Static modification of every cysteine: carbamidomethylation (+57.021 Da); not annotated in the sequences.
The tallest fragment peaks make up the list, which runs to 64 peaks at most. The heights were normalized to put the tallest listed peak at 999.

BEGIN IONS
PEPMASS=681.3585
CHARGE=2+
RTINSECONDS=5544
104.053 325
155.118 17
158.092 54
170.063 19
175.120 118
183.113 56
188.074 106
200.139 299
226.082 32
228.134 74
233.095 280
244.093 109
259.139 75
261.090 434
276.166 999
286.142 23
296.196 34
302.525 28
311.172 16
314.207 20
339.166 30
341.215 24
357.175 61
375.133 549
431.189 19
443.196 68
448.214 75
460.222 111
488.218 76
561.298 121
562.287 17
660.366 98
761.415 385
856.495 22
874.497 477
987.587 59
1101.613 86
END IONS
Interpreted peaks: 175.120 y1 +R; 276.166 y2 +T; 448.214 y4 +GD; 561.298 y5 +I; 660.366 y6 +V; 761.415 y7 +T; 874.497 y8 +L; 987.587 y9 +I; 1101.613 y10 +N; 261.090 b2 +ME; 375.133 b3 +N; 488.218 b4 +I; 158.092 y1-NH3; 259.139 y2-NH3; 431.189 y4-NH3; 856.495 y8-H2O; 233.095 a2; 460.222 a4; 200.139 NI-CO internal; 226.082 EN-H2O internal; 228.134 NI internal; 244.093 EN internal; 286.142 IGD internal; 296.196 LTV-H2O internal; 314.207 LTV internal; 339.166 ENI-H2O internal; 341.215 NIL internal; 357.175 ENI internal; 104.053 imm. M
Top candidate: MENILTVIGDTR (confidence 99%)
Modified residues: none | Chemical formula: C57H100N16O20S | Calculated mass: 1360.7021 Da | Error: +0.3 ppm | Matched intensity: 94%

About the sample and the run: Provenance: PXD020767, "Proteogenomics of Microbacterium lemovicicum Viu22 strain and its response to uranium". Derived from Microbacterium sp. LEw-1055. The peptides come from proteins digested with trypsin. Acquisition was done on Q Exactive HF.